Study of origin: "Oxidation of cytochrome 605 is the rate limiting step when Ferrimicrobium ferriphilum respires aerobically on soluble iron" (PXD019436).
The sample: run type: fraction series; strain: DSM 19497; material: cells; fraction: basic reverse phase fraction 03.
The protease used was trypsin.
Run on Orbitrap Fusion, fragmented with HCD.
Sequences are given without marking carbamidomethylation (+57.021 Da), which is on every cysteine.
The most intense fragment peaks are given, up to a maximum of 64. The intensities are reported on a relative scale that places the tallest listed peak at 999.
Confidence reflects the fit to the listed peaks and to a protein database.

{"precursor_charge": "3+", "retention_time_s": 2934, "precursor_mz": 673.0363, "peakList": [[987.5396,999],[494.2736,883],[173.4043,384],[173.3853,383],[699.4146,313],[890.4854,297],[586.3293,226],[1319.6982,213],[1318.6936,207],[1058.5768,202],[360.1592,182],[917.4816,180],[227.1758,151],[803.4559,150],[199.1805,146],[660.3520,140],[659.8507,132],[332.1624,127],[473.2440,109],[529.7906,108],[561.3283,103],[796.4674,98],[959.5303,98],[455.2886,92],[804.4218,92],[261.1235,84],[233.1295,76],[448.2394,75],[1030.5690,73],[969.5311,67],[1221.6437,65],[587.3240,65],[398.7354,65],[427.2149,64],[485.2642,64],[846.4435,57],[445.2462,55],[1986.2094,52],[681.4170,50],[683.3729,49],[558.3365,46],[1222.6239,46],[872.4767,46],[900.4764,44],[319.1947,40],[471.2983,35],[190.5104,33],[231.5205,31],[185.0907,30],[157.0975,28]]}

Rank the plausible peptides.
ILMLDIPYAPSELIEATK (99%)

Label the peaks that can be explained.
y9	987.5396
y9²⁺	494.2736
b6	699.4146
y8	890.4854
b5	586.3293
y12 13C	1319.6982
y12	1318.6936
y10	1058.5768
int MLD	360.1592
b2	227.1758
y7	803.4559
a2	199.1805
y12²⁺ 13C	660.3520
y12²⁺	659.8507
int PYA	332.1624
int LMLD	473.2440
y10²⁺	529.7906
y5	561.3283
b7	796.4674
b8	959.5303
int PY	261.1235
int PY-CO	233.1295
y4	448.2394
b9	1030.5690
y9-H2O	969.5311
y11	1221.6437
y9-H2O²⁺	485.2642
int IPYA	445.2462
a5	558.3365
y8-H2O	872.4767
b4	471.2983